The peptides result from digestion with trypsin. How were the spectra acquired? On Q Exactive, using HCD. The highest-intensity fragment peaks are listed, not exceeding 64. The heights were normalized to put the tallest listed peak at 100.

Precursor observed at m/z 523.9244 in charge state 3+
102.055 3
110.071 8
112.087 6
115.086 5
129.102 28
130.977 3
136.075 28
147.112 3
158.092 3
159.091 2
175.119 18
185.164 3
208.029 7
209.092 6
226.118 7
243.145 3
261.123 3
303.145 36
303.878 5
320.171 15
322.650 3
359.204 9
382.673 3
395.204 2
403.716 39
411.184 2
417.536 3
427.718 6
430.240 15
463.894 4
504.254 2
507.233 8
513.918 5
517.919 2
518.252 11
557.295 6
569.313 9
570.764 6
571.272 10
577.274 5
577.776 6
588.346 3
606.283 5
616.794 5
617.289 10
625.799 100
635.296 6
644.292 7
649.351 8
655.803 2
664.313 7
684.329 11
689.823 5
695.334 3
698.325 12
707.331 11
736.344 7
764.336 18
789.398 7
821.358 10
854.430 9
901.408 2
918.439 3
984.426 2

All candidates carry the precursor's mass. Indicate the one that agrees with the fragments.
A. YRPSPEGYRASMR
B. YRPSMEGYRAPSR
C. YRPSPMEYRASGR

Candidate B, YRPSMEGYRAPSR. Matches (b and y ions) = 6 for A, 17 for B and 6 for C.

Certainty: 99%
Assigned peaks:
175.12	y1
359.20	y3
430.24	y4
403.72	y7++
577.27	y10++
625.80	y11++
417.54	y11+++
320.17	b2
504.25	b4
635.30	b5
764.34	b6
382.67	b6++
821.36	b7
411.18	b7++
984.43	b8
570.76	b9++
606.28	b10++
698.33	b12++
158.09	y1-NH3
569.31	y5-NH3
789.40	y7-NH3
395.20	y7-NH3++
918.44	y8-NH3
616.79	y11-H2O++
695.33	y12-NH3++
303.15	b2-NH3
617.29	b5-H2O
736.34	a6
517.92	prec-H2O+++
518.25	prec-NH3+++
102.06	imm(E)
112.09	imm(R-NH3)
136.08	imm(Y)
577.78	y10++ iso1